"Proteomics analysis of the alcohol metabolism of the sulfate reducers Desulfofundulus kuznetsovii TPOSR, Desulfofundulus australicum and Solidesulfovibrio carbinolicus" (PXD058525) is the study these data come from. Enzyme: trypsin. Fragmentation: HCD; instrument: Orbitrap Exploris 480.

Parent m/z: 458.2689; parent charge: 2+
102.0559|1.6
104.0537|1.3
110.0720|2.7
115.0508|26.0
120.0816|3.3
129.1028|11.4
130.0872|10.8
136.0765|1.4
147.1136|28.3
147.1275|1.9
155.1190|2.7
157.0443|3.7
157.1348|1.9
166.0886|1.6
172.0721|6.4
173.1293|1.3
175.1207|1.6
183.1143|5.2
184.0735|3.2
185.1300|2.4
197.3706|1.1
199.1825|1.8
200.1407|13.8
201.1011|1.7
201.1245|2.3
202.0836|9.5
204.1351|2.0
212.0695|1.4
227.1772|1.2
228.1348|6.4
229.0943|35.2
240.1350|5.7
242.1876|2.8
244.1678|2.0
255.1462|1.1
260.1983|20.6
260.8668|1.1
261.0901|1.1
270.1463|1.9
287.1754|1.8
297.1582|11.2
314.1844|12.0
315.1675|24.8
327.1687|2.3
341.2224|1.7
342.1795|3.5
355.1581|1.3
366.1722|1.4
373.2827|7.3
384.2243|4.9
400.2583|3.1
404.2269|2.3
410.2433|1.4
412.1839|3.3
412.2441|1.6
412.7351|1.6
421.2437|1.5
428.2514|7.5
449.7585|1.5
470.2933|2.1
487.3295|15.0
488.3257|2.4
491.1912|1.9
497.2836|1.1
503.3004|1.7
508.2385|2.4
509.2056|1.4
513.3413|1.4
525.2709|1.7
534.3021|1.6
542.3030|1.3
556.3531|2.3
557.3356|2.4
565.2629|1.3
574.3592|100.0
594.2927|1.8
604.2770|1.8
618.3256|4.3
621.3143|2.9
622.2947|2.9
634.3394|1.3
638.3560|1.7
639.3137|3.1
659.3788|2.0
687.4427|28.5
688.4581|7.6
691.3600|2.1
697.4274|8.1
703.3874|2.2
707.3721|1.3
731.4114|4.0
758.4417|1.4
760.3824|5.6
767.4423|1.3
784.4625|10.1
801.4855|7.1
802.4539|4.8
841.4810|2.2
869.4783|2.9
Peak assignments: 115.0508 (b2), 129.1028 (y1-H2O), 130.0872 (y1-NH3), 147.1136 (y1), 172.0721 (internal GN), 173.1293 (internal IS-CO), 183.1143 (internal IS-H2O), 184.0735 (internal SN-H2O), 199.1825 (internal LL-CO), 200.1407 (internal NI-CO), 201.1011 (a3), 201.1245 (internal IS), 202.0836 (internal SN), 212.0695 (b3-NH3), 227.1772 (internal LL), 228.1348 (internal NI), 229.0943 (b3), 242.1876 (y2-H2O), 244.1678 (y4^2), 260.1983 (y2), 297.1582 (internal NIS-H2O), 314.1844 (a4), 315.1675 (internal NIS), 341.2224 (internal NLL), 342.1795 (b4), 373.2827 (y3), 412.1839 (b5-NH3), 421.2437 (y8-NH3^2), 428.2514 (internal ISNL), 449.7585 (parent-NH3^2), 487.3295 (y4), 556.3531 (y5-H2O), 557.3356 (y5-NH3), 574.3592 (y5), 639.3137 (b7-NH3), 687.4427 (y6), 784.4625 (y7-NH3), 801.4855 (y7), 841.4810 (y8-NH3)
Putative peptide: GGNISNLLK
Confidence in the match: confident, 99%
Theoretical neutral mass: 914.5185 Da; Error: +5.1 ppm; Matched intensity: 75%; Backbone bonds with an ion: 7 of 8; Source protein: Uncharacterized protein (C3Y92_12400, A0A4P6HPG7); Neutral mass: 914.523 Da; Order not shown by the fragments: none